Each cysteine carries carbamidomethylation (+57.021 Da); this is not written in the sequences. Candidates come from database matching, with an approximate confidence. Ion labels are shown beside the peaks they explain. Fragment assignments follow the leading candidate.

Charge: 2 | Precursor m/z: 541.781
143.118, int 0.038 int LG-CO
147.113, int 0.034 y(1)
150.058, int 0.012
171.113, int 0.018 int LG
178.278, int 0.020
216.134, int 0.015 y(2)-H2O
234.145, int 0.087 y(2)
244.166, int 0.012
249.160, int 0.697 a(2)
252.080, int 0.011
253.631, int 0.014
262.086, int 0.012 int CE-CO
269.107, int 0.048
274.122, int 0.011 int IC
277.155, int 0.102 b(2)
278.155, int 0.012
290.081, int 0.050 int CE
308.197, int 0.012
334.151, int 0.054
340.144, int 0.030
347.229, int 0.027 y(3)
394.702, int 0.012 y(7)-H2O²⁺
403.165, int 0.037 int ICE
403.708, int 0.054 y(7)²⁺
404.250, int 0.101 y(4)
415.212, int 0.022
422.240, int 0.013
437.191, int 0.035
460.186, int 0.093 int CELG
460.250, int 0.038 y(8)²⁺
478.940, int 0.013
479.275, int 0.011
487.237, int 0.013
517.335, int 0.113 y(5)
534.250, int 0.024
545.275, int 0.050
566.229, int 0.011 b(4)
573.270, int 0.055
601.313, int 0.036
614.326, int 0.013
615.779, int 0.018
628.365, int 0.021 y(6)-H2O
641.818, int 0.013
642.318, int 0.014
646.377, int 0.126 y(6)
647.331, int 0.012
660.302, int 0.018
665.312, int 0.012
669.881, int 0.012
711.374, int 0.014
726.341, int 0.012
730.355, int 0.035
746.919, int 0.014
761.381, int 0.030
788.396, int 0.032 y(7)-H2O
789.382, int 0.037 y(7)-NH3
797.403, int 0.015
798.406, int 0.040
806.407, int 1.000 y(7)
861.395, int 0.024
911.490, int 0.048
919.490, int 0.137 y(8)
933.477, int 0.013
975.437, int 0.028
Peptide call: YICELGISK
How sure: 99%
Modified residues: only the fixed ones | Elemental formula: C48H79N11O15S | Explained intensity: 77% | Bond coverage: 8 of 8 | Residues the ladder does not order: none
Another precursor seems to contribute: MHAPPINMESVHMK/3 at m/z 541.26, with b(2) 269.107, y(2) 278.155, b(3) 340.144, y(3) 415.212, b(5) 534.250, y(5) 601.313, b(6) 647.331, y(6) 730.355, b(7) 761.381, y(7) 861.395, y(8) 975.437

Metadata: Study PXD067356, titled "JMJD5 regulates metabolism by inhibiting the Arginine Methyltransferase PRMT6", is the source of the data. The study covers Homo sapiens and Mus musculus. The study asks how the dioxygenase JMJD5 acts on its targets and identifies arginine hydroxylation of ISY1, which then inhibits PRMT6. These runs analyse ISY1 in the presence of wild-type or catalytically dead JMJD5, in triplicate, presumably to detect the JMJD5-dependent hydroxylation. Experimental condition: genotype: JMJD5 catalytically dead mutant. The proteins underwent trypsin digestion. Precursors were fragmented using HCD; instrument: Orbitrap Fusion Lumos.